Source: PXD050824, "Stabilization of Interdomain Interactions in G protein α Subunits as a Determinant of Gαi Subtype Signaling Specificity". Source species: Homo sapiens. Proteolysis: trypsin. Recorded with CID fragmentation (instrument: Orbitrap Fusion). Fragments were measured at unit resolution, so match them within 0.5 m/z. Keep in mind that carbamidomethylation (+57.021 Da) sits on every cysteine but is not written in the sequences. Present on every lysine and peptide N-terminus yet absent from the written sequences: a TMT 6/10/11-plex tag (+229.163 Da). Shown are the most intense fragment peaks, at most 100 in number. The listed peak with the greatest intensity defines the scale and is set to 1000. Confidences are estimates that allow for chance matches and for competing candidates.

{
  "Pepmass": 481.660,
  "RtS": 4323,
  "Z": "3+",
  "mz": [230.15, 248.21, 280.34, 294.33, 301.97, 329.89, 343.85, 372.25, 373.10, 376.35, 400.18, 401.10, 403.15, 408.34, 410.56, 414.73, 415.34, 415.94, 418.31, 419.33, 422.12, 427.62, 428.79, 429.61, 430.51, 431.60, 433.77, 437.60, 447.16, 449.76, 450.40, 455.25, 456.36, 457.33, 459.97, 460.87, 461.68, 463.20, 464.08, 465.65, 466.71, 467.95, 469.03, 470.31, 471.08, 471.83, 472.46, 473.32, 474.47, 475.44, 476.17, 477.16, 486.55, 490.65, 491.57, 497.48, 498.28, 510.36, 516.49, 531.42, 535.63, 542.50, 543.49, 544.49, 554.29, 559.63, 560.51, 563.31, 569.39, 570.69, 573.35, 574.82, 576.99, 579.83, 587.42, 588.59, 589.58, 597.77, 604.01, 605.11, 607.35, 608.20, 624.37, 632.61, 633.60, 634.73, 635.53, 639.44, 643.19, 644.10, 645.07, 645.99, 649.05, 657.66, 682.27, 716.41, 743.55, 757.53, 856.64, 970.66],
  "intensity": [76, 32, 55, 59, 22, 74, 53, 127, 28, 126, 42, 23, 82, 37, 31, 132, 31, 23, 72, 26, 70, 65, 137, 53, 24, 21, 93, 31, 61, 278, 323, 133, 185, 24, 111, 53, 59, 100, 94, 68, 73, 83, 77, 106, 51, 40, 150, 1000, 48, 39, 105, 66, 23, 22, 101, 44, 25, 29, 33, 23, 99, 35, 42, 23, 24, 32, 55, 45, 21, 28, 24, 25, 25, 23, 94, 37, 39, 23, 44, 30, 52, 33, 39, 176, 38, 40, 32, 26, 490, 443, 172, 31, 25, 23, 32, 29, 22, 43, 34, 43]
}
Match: KVGINPK
Confidence in the match: 99%
Modifications: only the fixed ones
Share of listed intensity explained: 25%
Cleavages seen: 4 of 6
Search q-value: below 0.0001
Protein's organism: Homo sapiens
Order not fixed by the main ion series: K1-V2, I4-N5
Matched peaks: b3^2+ = 372.25, y1 = 376.35, y6^2+ or b4^2+ = 428.79, y2-18 = 455.25, y2-17 = 456.36, y2-17 13C = 457.33, y2 = 473.32, y2 13C = 474.47, y3 or b1 = 587.42, b3 = 743.55, y5 = 757.53, b5 = 970.66